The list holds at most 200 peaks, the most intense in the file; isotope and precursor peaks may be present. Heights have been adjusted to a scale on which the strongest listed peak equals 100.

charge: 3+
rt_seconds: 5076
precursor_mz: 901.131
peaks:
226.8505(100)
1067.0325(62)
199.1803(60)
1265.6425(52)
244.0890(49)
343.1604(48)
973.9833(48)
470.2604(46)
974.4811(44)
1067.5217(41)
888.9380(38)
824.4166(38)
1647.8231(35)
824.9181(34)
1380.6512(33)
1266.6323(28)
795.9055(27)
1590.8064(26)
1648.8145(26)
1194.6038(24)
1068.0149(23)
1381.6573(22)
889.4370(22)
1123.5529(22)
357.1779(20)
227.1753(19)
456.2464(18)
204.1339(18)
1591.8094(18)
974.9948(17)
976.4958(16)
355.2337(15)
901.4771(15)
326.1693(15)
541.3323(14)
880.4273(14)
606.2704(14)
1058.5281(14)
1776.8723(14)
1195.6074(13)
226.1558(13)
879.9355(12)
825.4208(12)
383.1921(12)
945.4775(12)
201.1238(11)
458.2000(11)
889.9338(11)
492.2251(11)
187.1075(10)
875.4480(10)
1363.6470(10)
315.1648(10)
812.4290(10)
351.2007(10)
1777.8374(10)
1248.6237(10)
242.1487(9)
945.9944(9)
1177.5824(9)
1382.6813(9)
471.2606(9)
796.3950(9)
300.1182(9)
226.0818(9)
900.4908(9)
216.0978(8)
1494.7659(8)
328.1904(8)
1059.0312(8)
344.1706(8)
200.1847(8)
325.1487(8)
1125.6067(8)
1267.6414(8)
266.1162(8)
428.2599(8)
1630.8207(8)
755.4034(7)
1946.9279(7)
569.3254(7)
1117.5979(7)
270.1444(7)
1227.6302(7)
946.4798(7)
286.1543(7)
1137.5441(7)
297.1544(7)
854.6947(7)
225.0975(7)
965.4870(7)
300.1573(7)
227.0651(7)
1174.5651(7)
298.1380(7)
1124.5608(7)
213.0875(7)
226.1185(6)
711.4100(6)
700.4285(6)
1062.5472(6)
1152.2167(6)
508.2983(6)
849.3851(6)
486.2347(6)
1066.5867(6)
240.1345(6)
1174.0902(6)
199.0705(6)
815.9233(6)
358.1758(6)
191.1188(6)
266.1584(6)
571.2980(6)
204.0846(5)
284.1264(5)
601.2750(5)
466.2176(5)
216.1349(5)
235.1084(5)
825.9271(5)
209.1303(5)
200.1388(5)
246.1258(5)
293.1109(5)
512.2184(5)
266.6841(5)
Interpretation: LIQDVWGIEGPIDAAFTRINC[Carbamidomethyl]QGK
Reliability: 99%
Other candidates: none
Modified residues: carbamidomethylation on C21 | Explained intensity: 63% | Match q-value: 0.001 | From protein: Vitronectin (VTN, F6V881) | Protein positions: 199-222 | Observed mass: 2700.371 Da
Matched peaks:
204.13 y2+
492.23 y4+
606.27 y5+
875.45 y7+
976.50 y8+
1123.55 y9+
1194.60 y10+
1265.64 y11+
1380.65 y12+
1590.81 y14+
795.91 y14++
1647.82 y15+
824.42 y15++
1776.87 y16+
888.94 y16++
945.48 y17++
973.98 y18++
1067.03 y19++
1174.09 y21++
227.18 b2+
355.23 b3+
470.26 b4+
569.33 b5+
755.40 b6+
812.43 b7+
187.11 y2-NH3+
315.16 y3-NH3+
1177.58 y10-NH3+
1248.62 y11-NH3+
1363.65 y12-NH3+
1630.82 y15-NH3+
879.94 y16-H2O++
965.49 y18-NH3++
1058.53 y19-NH3++
199.18 a2+
541.33 a5+
242.15 internal IQ
284.13 internal EGP
286.15 internal VW
300.16 internal GIE
326.17 internal PID
343.16 internal QDV
357.18 internal IQD
383.19 internal GPID
456.25 internal IQDV
458.20 internal DVWG
486.23 internal WGIE
200.18 a2+ M+1
471.26 b4+ M+1
824.92 y15++ M+1
825.42 y15++ M+2
825.93 y15++ M+3
889.44 y16++ M+1
889.93 y16++ M+2
974.48 y18++ M+1
1059.03 y19-NH3++ M+1
1124.56 y9+ M+1
1195.61 y10+ M+1
1381.66 y12+ M+1
1591.81 y14+ M+1
1648.81 y15+ M+1

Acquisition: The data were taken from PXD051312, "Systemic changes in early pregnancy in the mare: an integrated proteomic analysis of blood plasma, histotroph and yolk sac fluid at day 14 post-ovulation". The sample analysed here came from Equus caballus. Conditions of this sample: health: non-pregnant; time: day 14 post-ovulation. Digestion protease: trypsin. MS2 fragmentation method: HCD.